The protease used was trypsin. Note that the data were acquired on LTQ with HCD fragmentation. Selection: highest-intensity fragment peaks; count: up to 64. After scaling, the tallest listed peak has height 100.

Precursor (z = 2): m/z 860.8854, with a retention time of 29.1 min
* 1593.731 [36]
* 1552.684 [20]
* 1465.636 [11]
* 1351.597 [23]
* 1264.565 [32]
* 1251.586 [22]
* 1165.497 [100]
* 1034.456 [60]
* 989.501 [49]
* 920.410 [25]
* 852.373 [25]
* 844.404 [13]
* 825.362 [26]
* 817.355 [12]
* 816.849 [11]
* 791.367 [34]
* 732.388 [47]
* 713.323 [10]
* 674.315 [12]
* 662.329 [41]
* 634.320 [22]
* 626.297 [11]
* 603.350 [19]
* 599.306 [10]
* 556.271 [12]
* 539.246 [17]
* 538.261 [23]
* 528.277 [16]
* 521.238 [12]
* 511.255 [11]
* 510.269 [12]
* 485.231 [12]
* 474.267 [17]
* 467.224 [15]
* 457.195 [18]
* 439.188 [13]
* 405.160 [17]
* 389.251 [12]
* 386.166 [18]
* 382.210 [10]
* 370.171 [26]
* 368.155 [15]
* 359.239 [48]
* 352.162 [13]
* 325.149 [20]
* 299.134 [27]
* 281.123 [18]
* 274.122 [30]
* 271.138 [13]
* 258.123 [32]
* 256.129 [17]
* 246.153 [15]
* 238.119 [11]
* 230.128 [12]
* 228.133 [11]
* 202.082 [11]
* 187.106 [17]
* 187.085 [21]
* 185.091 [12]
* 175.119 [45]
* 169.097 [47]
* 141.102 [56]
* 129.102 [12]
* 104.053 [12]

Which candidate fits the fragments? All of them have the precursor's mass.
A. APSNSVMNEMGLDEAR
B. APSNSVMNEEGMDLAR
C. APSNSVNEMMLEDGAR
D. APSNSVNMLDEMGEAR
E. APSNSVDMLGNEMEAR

Candidate B.

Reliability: 99%
Annotated peaks:
104.053 → M immonium
141.102 → a2
169.097 → b2
175.119 → y1
185.091 → internal-PS
187.106 → internal-SV
202.082 → internal-SN
228.133 → a3
238.119 → b3-H2O
246.153 → y2
256.129 → b3
281.123 → internal-PSN-H2O
299.134 → internal-PSN
352.162 → b4-H2O
359.239 → y3
370.171 → b4
386.166 → internal-PSNS
439.188 → b5-H2O
474.267 → y4
485.231 → internal-PSNSV
528.277 → a6
538.261 → b6-H2O
539.246 → b6-NH3
556.271 → b6
662.329 → y6
791.367 → y7
816.849 → y15-NH3++
817.355 → y15-NH3++ isotope
825.362 → y15++
852.373 → prec-NH3++
920.410 → y8
1034.456 → y9
1165.497 → y10
1264.565 → y11
1351.597 → y12
1465.636 → y13
1552.684 → y14